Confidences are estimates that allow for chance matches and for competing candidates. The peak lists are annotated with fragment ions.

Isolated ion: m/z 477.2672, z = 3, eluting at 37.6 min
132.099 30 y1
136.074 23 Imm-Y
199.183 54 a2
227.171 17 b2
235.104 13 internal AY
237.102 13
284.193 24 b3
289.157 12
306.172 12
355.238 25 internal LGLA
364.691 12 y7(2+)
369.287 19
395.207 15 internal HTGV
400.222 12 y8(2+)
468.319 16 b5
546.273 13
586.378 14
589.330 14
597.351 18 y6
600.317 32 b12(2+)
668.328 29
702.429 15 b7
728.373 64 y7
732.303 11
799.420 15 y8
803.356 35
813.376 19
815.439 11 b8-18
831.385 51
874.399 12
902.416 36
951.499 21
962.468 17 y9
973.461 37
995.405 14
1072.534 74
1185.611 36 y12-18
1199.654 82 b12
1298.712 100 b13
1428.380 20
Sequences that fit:
- ILGLAYAMAHTGVI, very high
PTMs: none | Molecular formula: C66H108N16O17S | Calculated mass: 1428.7799 Da | Matched intensity: 58% | Taxon: Homo sapiens | Observed mass: 1428.780 Da

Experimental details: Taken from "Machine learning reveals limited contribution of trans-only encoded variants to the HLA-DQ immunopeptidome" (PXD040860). Sample origin: Homo sapiens. Sample details: run type: fraction series; strain: IHW09013; material: HLA-homozygous B lymphoblastoid cells; medium: RPMI with 15% fetal bovine serum and sodium pyruvate; extract: HLA-DQ-bound peptides (SPVL3 antibody affinity eluate); fraction: RP-HPLC fraction 26. Enzyme: none (no digestion step). The mass spectrometer was TripleTOF 5600.